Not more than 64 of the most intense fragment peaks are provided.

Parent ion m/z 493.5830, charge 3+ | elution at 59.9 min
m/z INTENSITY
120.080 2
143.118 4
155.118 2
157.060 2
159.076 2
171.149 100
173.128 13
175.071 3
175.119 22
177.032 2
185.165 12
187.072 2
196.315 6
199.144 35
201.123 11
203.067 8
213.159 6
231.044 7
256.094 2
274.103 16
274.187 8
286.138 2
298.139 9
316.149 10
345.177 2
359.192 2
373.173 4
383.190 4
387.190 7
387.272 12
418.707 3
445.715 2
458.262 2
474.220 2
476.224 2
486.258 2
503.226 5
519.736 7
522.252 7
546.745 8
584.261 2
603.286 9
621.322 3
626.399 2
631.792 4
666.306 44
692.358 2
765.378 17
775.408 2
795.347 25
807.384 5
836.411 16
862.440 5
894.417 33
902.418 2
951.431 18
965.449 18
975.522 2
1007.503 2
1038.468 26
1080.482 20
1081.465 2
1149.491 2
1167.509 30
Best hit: VVLSDAVC(gsh)LVR
Estimated confidence: 90%
Alternative assignments: -
PTMs: glutathionylation on C8; Calculated mass: 1477.7269 Da; Mass error: +0.2 ppm; Share of listed intensity explained: 65%; Backbone bonds with an ion: 9 of 10; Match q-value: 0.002; Protein's organism: Sordaria macrospora
Annotation: 171.149 a(2) | 199.144 b(2) | 894.417 y(5) | 1167.509 y(8) | 795.347 y(4) | 175.119 y(1) | 1080.482 y(7) | 965.449 y(6) | 274.103 SDA internal | 173.128 LS-CO internal | 185.165 VL-CO internal | 387.272 y(3) | 201.123 LS internal | 316.149 LSD internal | 298.139 LSD-H2O internal | 274.187 y(2) | 203.067 SD internal | 387.190 LSDA internal | 213.159 VL internal | 631.792 y(9)-H2O++ | 373.173 SDAV internal | 175.071 SD-CO internal | 286.138 DAV internal | 584.261 y(8)++ | 159.076 DA-CO internal | 187.072 DA internal | 256.094 SDA-H2O internal | 1149.491 y(8)-H2O

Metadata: This one is from Sordaria macrospora. Protease used: trypsin.